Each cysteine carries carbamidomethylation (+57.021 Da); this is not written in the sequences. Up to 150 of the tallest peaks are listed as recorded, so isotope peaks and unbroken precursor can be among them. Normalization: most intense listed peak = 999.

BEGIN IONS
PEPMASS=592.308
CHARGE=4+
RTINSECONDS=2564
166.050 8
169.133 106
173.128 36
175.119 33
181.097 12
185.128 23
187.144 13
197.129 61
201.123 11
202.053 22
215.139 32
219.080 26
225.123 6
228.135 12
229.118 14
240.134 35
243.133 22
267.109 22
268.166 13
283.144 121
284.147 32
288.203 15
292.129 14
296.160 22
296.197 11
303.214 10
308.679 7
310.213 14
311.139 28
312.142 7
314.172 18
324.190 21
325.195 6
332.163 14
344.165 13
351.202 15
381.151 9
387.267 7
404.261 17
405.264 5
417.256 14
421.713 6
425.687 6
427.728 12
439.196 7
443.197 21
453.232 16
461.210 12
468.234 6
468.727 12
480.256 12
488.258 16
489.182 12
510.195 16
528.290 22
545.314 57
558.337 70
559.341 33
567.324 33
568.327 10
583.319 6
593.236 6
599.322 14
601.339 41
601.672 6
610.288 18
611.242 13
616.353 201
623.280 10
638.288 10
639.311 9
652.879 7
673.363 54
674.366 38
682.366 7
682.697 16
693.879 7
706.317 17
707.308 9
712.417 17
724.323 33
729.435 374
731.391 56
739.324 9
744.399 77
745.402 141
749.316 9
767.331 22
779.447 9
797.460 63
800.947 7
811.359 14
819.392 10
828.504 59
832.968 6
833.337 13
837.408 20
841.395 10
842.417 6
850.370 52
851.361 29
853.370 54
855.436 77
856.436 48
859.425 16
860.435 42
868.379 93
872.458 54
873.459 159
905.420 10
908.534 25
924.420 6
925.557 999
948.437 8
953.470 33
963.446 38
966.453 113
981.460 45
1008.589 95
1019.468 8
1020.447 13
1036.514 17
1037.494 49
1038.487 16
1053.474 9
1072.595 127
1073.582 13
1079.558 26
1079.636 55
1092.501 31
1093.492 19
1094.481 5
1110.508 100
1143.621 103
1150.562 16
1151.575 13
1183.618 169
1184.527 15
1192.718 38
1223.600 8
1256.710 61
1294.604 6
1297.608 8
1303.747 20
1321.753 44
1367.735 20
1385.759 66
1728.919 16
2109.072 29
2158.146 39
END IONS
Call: GSLNEHETIELAM[Oxidation]PVLAQNRK
Probability correct: 0.99
Modified residues: oxidation on M13; Molecular formula: C100H168N30O34S; Bonds covered: 15 of 20; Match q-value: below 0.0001; From protein: Clathrin heavy chain (SMACR_05963, A0A8S8ZQY1); Protein positions: 428-448; Neutral mass: 2365.203 Da; Residues the ladder does not order: G1-L3, N4-H6, R20-K21
Assignments: 169.13 PV-28 internal | 173.13 SL-28 internal | 185.13 LA internal | 187.14 TI-28 internal | 197.13 PV internal | 201.12 SL internal | 215.14 TI internal | 219.08 AM[Oxidation] internal | 225.12 IE-18 internal | 228.14 LN internal | 240.13 b3-18 | 243.13 IE internal | 267.11 EH internal | 296.16 ELA-18 internal | 303.21 y2 | 308.68 y5^2+ | 310.21 PVL internal | 311.14 b6-17^2+ | 314.17 ELA internal | 332.16 LAM[Oxidation] internal | 344.17 M[Oxidation]PV internal | 381.15 NEH internal | 417.26 y3 | 425.69 b8-18^2+ | 510.20 NEHE internal | 528.29 y4-17 | 545.31 y4 | 599.32 y5-17 | 616.35 y5 | 638.29 b6 | 639.31 b12-17^2+ | 712.42 y6-17 | 729.44 y6 | 749.32 b7-18 | 767.33 b7 | 819.39 b15^2+ | 828.50 y7 | 850.37 b8-18 | 851.36 b8-17 | 868.38 b8 | 908.53 y8-17 | 925.56 y8 | 953.47 a9 | 963.45 b9-18 | 981.46 b9 | 1008.59 y9-64 | 1072.60 y9 | 1079.64 y10-64 | 1092.50 b10-18 | 1110.51 b10 | 1143.62 y10 | 1192.72 y11-64 | 1223.60 b11 | 1256.71 y11 | 1321.75 y12-64 | 1367.74 y12-18 | 1385.76 y12 | 1728.92 y15 | 2109.07 y18 | 2158.15 y19-64
Further peaks fit a co-eluting peptide: FYQADGNVLR/2 at m/z 591.80, with 175.12 y1 | 288.20 y2 | 439.20 b3 | 558.34 y5 | 673.36 y6 | 744.40 y7 | 872.46 y8

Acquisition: Sample organism: Sordaria macrospora. Experimental condition: strain: R19027 (wild type); genotype: wild type; genome: PRJNA391581; material: mycelium; time: 7 days; medium: BMM liquid medium; method: trypsin digestion, pH 8. Digestion of the proteins employed trypsin.